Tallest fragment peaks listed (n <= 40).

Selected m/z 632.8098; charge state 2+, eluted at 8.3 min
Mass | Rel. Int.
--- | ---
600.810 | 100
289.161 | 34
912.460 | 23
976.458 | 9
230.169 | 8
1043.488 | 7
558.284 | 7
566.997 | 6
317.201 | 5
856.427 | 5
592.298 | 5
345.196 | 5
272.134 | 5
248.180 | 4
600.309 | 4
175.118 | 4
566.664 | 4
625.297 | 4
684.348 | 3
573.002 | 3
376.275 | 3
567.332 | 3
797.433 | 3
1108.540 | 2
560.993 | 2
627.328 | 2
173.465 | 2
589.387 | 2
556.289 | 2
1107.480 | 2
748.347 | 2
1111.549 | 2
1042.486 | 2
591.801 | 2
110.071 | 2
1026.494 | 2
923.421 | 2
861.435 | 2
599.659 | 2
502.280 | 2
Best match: (+229.16)-DM(+15.99)QAGLDNR (very strong, 99%)
Mass error: -2.4 ppm
Cleavages seen: 5 of 8
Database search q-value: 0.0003
Species: Chaetomium thermophilum
Neutral mass: 1263.605 Da
Residues the ladder does not order: M2-G5
Assigned peaks: 175.118 -> y1, 230.169 -> whole tag, 272.134 -> y2-NH3, 289.161 -> y2, 317.201 -> a1, 345.196 -> b1, 556.289 -> b3-CH4SO, 592.298 -> a3, 600.810 -> precursor-CH4SO(2+), 627.328 -> b4-CH4SO, 684.348 -> b5-CH4SO, 748.347 -> b5, 797.433 -> b6-CH4SO, 856.427 -> y8-CH4SO, 861.435 -> b6, 912.460 -> b7-CH4SO, 976.458 -> b7

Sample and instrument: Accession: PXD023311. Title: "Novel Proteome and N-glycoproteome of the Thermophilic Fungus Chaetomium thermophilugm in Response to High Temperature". Sample origin: Thermochaetoides thermophila. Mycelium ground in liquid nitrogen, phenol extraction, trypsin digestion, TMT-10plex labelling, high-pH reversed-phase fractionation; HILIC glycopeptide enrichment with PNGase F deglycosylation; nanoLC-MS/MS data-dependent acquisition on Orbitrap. Recorded for this sample: strain: CGMCC 3.17990; material: mycelium; medium: CCM medium; time: 3 days growth; temperature: 30, 50 and 55 °C mixed in one TMT set; fraction: 6. Enzyme: trypsin. Instrument: Q Exactive Plus (fragmentation by HCD).